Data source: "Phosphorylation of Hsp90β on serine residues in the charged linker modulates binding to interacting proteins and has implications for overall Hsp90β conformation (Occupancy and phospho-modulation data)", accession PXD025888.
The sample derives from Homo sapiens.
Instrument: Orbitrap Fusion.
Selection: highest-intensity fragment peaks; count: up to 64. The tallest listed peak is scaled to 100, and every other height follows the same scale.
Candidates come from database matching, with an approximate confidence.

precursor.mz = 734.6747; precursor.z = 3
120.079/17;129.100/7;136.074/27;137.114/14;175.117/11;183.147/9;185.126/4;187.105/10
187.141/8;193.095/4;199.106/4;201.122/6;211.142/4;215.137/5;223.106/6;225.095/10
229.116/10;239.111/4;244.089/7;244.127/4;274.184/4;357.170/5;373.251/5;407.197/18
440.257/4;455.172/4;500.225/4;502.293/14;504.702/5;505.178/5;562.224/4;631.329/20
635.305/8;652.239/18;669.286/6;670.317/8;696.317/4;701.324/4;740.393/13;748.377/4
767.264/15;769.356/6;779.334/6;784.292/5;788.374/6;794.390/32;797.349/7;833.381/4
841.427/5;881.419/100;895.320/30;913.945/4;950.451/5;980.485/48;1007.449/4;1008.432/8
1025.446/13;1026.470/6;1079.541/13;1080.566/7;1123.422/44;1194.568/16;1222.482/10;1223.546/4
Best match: HSS(ph)IFDQLDVVSYEEVVR - 0.85; else HS(ph)SIFDQLDVVSYEEVVR - 0.15
Calculated monoisotopic mass: 2201.0042 Da
Protein match: 55 kDa erythrocyte membrane protein (MPP1, Q00013)
Residues: 259-276
Taxon: Homo sapiens
Observed mass: 2201.002 Da
Peak identities, taking the likeliest candidate: 881.419 [y_7] | 980.485 [y_8] | 1123.422 [b_9] | 794.390 [y_6] | 895.320 [b_7] | 136.074 [imm(Y)] | 631.329 [y_5] | 407.197 [b_4-H3PO4] | 652.239 [b_5] | 120.079 [imm(F)] | 1194.568 [y_10] | 767.264 [b_6] | 502.293 [y_4] | 1079.541 [y_9] | 1025.446 [b_9-H3PO4] | 175.117 [y_1] | 187.105 [internal VS] | 1222.482 [b_10] | 225.095 [b_2] | 229.116 [internal LD] | 244.089 [b_4-H2O^2+] | 797.349 [b_7-H3PO4] | 201.122 [internal LD-CO] | 669.286 [b_6-H3PO4] | 505.178 [b_4] | 373.251 [y_3] | 504.702 [b_8^2+] | 357.170 [internal DQL] | 274.184 [y_2] | 562.224 [b_9^2+]